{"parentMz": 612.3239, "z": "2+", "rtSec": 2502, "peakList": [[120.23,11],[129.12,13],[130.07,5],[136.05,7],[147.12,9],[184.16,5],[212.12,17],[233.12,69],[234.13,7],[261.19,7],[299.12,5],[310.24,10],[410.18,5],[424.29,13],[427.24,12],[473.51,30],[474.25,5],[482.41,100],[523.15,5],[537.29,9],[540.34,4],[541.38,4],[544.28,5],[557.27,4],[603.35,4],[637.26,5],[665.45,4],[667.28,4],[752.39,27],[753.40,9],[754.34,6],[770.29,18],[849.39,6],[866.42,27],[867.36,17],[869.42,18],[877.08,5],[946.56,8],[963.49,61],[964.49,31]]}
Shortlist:
1) FLPNSQLNYK	secure, 99%
Modifications: none; Calculated monoisotopic mass: 1222.6346 Da; Precursor error: -1.1 ppm; Explained intensity: 71%; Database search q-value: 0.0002; Precursor neutral mass: 1222.633 Da
Identified fragments:
* 129.12 = y1-H2O+
* 136.05 = imm. Y
* 147.12 = y1+
* 233.12 = a2+
* 261.19 = b2+
* 310.24 = y2+
* 424.29 = y3+
* 482.41 = y8++
* 537.29 = y4+
* 603.35 = precursor-H2O++
* 665.45 = y5+
* 752.39 = y6+
* 753.40 = y6+ isotope
* 849.39 = y7-NH3+
* 866.42 = y7+
* 867.36 = y7+ isotope
* 946.56 = y8-NH3+
* 963.49 = y8+
* 964.49 = y8+ isotope

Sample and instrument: The sample comes from Mus musculus. Conditions of this sample: strain: Swiss; material: brain synaptic membrane fraction; time: postnatal day 15. Enzyme used for proteolysis: trypsin. Mass spectrometer Orbitrap Fusion, fragmentation HCD. MS2 resolution: low (0.5 m/z tolerance).